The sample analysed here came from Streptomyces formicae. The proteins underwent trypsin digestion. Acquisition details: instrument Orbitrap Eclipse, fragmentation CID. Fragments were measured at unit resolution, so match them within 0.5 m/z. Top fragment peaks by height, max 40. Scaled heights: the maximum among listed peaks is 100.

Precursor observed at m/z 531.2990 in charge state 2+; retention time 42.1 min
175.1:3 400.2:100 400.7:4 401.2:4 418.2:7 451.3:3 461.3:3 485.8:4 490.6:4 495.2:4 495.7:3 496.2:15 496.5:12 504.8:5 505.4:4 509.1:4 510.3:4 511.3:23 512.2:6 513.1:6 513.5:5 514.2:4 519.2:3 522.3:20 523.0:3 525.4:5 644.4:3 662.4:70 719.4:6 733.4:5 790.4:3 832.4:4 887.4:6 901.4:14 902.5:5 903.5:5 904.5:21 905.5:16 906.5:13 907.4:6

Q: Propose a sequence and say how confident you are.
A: [TMTpro]-LDEGPAR
Est. probability: 85%
Could also be: something unlisted (prob. 15%)

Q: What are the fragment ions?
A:
400.2  y4
662.4  b3
511.3  y5-H2O
522.3  precursor-H2O++
418.2  b1
887.4  b6
719.4  b4
505.4  a2
175.1  y1

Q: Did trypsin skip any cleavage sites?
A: Missed cleavages: none.

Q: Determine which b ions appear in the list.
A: b1, b3, b4 and b6.